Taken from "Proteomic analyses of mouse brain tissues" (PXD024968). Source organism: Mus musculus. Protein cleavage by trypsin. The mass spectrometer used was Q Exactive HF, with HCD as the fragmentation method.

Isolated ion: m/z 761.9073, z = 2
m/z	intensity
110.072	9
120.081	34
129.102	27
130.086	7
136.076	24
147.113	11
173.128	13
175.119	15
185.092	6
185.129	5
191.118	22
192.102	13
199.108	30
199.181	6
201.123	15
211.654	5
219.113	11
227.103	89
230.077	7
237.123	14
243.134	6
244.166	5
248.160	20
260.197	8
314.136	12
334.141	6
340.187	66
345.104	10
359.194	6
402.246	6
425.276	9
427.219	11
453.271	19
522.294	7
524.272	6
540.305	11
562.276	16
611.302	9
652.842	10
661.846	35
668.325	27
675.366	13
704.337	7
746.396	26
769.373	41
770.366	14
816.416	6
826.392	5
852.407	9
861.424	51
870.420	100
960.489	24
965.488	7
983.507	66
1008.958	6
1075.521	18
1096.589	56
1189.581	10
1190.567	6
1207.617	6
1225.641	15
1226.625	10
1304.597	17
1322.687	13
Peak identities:
y1 +K: 147.113
y2 +T: 248.160
y4 +FE: 524.272
y5 +S: 611.302
y6 +G: 668.325
y7 +T: 769.373
y8 +T: 870.420
y9 +L: 983.507
y10 +L: 1096.589
y11 +E: 1225.641
y12 +P: 1322.687
y12 2+: 661.846
b2 +LS: 201.123
b4 +PE: 427.219
b5 +L: 540.305
y1-H2O: 129.102
y1-NH3: 130.086
y3-H2O: 359.194
y8-H2O: 852.407
y9-H2O: 965.488
y11-H2O: 1207.617
y12-H2O 2+: 652.842
b5-H2O: 522.294
a2: 173.128
internal SP: 185.092
internal PE-CO: 199.108
internal PE: 227.103
internal EL: 243.134
internal SPE: 314.136
internal PEL: 340.187
internal PELL: 453.271
F immonium: 120.081
Ranked matches: {"LSPELLTTGSFETK": "confident"}
Modified residues: none | Formula: C68H111N15O24 | Matched intensity: 66% | Backbone bonds with an ion: 11 of 13 | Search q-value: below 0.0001 | Protein match: Hexokinase-2 (Hk2, O08528) | Observed mass: 1521.800 Da | Residues the ladder does not order: L1-S2, F11-E12